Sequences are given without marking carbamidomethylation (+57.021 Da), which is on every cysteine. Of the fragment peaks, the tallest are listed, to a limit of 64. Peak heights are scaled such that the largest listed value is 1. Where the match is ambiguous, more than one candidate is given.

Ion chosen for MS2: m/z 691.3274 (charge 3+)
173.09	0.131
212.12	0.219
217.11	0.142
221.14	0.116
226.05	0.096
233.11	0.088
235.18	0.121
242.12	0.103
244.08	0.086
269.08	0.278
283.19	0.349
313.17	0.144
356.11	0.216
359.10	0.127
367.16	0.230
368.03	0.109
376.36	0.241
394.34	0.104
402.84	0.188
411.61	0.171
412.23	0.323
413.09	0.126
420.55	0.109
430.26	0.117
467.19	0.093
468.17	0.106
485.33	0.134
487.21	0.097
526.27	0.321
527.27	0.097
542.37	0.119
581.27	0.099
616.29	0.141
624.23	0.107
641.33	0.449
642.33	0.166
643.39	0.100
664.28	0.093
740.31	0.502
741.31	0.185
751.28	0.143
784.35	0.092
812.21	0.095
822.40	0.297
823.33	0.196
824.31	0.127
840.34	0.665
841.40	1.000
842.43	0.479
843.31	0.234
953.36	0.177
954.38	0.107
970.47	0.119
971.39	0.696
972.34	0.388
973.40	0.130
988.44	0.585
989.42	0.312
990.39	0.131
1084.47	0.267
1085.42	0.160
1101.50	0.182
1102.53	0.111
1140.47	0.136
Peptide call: MHSPQTSAMLFTVDNEAGK[Label:13C(6)15N(2)]
Certainty: near certain
Calculated monoisotopic mass: 2070.9594 Da
Bonds covered: 13 of 18
Protein match: Alanine--tRNA ligase, cytoplasmic (AARS1, P49588)
Location: 880-898
Taxon: Homo sapiens
Neutral mass: 2070.960 Da
Order not fixed by the main ion series: M1-H2, P4-Q5, T6-A8, G18-K19
Peak assignments: 212.12 -> y2, 269.08 -> b2, 283.19 -> y3, 356.11 -> b3, 412.23 -> y4, 413.09 -> y4 isotope, 526.27 -> y5, 527.27 -> y5 isotope, 581.27 -> b5, 616.29 -> b11++, 624.23 -> y6-NH3, 641.33 -> y6, 642.33 -> y6 isotope, 664.28 -> b6-H2O, 740.31 -> y7, 741.31 -> y7 isotope, 751.28 -> b7-H2O, 840.34 -> b8, 841.40 -> y8, 842.43 -> y8 isotope, 953.36 -> b9-H2O, 954.38 -> b9-H2O isotope, 971.39 -> b9, 972.34 -> b9 isotope, 988.44 -> y9, 989.42 -> y9 isotope, 1084.47 -> b10, 1085.42 -> b10 isotope, 1101.50 -> y10, 1102.53 -> y10 isotope

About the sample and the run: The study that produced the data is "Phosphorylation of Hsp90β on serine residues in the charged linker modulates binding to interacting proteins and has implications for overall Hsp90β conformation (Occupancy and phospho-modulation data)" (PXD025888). The sample is from Homo sapiens. Instrument | Orbitrap Fusion. Fragment masses are of low resolution, good to about 0.5 m/z.